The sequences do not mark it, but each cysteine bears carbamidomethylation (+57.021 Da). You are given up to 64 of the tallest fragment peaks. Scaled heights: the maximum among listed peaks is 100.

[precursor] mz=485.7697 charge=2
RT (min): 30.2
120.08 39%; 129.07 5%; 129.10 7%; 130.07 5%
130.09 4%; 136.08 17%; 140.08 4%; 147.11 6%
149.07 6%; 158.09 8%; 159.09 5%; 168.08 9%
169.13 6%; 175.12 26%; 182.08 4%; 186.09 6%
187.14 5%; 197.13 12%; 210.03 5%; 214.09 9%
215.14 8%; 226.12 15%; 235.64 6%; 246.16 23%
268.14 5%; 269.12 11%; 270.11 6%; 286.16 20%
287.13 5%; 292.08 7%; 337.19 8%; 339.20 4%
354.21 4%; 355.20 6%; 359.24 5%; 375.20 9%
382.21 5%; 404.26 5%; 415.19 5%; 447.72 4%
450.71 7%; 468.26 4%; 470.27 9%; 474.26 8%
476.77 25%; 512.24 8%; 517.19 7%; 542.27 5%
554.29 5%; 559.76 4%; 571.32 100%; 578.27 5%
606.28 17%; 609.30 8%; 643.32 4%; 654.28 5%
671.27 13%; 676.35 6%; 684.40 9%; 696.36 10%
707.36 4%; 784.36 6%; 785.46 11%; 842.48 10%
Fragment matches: 175.12 is y1; 246.16 is y2; 375.20 is y3; 474.26 is y4; 571.32 is y5; 286.16 is y5++; 684.40 is y6; 785.46 is y7; 842.48 is y8; 186.09 is b2; 287.13 is b3; 554.29 is y5-NH3; 168.08 is b2-H2O; 269.12 is b3-H2O; 270.11 is b3-NH3; 382.21 is b4-H2O; 707.36 is b7-H2O; 158.09 is a2; 476.77 is parent-H2O++; 169.13 is int PV-CO; 187.14 is int TL-CO; 197.13 is int PV; 215.14 is int TL
Putative peptide: QGTLPVEAR
How sure: 99%
Chemical formula: C41H71N13O14
Explained intensity: 52%
Bonds covered: 8 of 8
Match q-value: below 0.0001
Protein match: Complement C5 (C5, P01031)
Taxon: Homo sapiens
Peptide ends: one end was not made by the enzyme

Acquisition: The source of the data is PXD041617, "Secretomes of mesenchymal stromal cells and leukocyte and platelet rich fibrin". Source organism: Homo sapiens. The sample: material: L-PRF conditioned medium; extract: conditioned medium, 3 kDa ultrafiltration. The proteins were cleaved with trypsin. Peptides were fragmented with HCD and the spectra were recorded on LTQ Orbitrap Elite.